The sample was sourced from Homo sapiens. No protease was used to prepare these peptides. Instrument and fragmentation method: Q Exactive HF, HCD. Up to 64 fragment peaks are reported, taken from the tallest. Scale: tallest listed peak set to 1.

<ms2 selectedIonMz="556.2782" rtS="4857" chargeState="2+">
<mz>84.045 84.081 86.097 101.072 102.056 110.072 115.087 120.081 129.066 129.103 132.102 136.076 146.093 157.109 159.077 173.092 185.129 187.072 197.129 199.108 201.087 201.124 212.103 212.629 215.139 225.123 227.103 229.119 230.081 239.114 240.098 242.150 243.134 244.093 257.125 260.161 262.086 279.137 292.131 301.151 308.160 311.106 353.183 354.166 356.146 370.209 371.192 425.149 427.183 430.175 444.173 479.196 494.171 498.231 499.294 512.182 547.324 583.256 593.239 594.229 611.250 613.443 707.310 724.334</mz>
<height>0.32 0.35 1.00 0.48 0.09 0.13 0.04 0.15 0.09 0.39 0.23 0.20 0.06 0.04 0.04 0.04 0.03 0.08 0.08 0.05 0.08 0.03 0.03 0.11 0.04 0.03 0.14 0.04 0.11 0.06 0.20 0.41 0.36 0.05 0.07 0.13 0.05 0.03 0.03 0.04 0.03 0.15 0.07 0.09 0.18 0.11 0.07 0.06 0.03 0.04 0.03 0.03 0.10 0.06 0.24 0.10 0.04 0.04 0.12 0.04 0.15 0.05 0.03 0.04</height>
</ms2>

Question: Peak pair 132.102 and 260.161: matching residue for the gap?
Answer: The gap amounts to 128.059; the matching residue is glutamine (Q) at residue mass 128.059.

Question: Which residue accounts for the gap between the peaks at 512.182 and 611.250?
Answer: It works out to 99.068, which fits valine (V) (residue mass 99.068).

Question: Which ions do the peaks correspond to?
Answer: y(1) at 132.102, y(2) at 260.161, b(2) at 311.106, b(3) at 425.149, b(4) at 512.182, b(5) at 611.250, b(6) at 724.334, y(2)-18 at 242.150, y(2)-17 at 243.134, y(3)-18 at 370.209, y(3)-17 at 371.192, b(4)-18 at 494.171, b(5)-18 at 593.239, b(5)-17 at 594.229, b(6)-17 at 707.310, a(5) at 583.256, internal NSV at 301.151, immonium Q-17 at 84.045, immonium L/I at 86.097, immonium Q at 101.072, immonium Y at 136.076

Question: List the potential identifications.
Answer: YM[Oxidation]NSVIQQL [99%]